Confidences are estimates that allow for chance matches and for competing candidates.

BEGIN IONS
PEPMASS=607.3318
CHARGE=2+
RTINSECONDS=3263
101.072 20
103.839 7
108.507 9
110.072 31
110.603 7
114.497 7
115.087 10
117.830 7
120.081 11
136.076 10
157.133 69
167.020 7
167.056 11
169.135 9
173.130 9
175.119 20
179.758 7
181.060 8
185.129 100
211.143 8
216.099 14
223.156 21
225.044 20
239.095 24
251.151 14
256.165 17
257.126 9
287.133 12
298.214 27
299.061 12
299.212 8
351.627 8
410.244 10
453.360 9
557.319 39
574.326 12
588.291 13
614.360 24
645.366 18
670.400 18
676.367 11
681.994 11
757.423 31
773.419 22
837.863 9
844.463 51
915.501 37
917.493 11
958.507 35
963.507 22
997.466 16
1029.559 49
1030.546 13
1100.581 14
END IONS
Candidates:
1. LAANSSLFTQR(+6.02) - 90%
Bond coverage: 8 of 10
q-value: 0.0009
Protein: Citron Rho-interacting kinase (CIT, O14578)
Taxon: Homo sapiens
Observed mass: 1212.649 Da
Annotation:
* 185.129 = b2
* 157.133 = a2
* 844.463 = y7
* 1029.559 = y9
* 557.319 = y4
* 958.507 = y8
* 757.423 = y6
* 101.072 = immonium Q
* 670.400 = y5
* 256.165 = b3
* 1100.581 = y10
* 120.081 = immonium F
* 410.244 = y3
* 257.126 = internal-AAN

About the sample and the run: The biological material was derived from Homo sapiens. Experimental condition: strain: SNU-1; material: cells; health: stomach cancer; fraction: fraction 7. The digest was prepared with trypsin. Setup: Q Exactive, HCD.